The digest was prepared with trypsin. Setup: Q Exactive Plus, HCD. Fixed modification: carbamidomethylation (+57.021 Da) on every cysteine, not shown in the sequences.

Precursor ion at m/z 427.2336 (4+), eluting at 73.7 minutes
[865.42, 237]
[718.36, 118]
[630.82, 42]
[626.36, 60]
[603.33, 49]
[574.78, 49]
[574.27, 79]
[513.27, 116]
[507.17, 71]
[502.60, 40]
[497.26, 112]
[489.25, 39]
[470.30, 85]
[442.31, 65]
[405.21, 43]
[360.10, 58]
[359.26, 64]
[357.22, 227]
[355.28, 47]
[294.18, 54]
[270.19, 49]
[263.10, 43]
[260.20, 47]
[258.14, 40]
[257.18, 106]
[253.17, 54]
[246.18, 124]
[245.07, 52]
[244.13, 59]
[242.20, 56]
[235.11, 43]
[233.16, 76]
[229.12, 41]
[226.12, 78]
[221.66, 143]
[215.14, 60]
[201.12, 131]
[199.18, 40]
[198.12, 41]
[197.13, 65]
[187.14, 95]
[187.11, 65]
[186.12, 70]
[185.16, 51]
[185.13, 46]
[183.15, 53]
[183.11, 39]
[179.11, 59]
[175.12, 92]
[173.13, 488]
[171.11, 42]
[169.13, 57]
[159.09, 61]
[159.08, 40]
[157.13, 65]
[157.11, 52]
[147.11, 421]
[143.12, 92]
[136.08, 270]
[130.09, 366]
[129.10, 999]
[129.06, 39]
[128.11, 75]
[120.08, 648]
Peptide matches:
1. SIRIAGN(+0.98)KFDEDIVK, 0.90
Modified residues: deamidation on N7
Mass error: +0.4 ppm
Explained intensity: 68%
Backbone bonds with an ion: 10 of 14
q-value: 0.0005
Precursor neutral mass: 1704.905 Da
Order not fixed by the main ion series: S1-I2, A5-N7, E11-D12
Annotated peaks: 147.11 [y(1)], 246.18 [y(2)], 359.26 [y(3)], 603.33 [y(5)], 718.36 [y(6)], 865.42 [y(7)], 497.26 [y(8) 2+], 502.60 [y(13) 3+], 201.12 [b(2)], 357.22 [b(3)], 179.11 [b(3) 2+], 470.30 [b(4)], 129.10 [y(1)-H2O], 130.09 [y(1)-NH3], 574.78 [y(10)-NH3 2+], 183.11 [b(2)-H2O], 173.13 [a(2)], 442.31 [a(4)], 129.06 [internal AG], 157.13 [internal IA-CO], 185.13 [internal IA], 229.12 [internal DI], 235.11 [internal FD-CO], 242.20 [internal IR-CO], 244.13 [internal N(+0.98)K], 245.07 [internal DE], 263.10 [internal FD], 270.19 [internal IR], 360.10 [internal DED], 507.17 [internal FDED], 120.08 [immonium F]